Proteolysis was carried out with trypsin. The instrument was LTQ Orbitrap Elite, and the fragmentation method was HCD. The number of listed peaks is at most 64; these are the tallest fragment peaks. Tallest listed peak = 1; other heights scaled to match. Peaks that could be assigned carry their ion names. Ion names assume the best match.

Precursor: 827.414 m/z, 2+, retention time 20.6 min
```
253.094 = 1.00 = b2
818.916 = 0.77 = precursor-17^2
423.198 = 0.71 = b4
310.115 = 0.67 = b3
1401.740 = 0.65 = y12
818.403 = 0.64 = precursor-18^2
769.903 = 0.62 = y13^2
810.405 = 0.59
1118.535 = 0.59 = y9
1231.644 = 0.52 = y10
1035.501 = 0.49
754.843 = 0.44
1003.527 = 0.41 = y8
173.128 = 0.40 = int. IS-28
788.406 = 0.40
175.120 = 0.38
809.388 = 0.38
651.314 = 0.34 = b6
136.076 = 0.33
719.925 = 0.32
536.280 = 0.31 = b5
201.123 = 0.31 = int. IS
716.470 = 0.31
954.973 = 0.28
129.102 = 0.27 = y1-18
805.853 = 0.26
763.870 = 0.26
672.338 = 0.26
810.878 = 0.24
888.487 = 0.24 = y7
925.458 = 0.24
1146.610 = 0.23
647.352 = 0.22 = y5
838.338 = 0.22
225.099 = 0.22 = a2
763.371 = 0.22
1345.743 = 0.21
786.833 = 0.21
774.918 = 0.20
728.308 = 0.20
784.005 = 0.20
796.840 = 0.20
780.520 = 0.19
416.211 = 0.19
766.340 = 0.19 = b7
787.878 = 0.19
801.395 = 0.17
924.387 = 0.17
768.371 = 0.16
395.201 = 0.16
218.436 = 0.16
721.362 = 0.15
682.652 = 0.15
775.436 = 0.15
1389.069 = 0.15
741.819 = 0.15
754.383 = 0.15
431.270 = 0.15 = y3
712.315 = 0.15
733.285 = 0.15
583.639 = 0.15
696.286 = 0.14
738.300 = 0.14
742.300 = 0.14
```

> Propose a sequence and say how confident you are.
1. DHGLIDDQISEQRK, probability 99%

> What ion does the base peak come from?
m/z 253.094 is labelled b2, which refers to the first 2 residues (DH), charge 1+.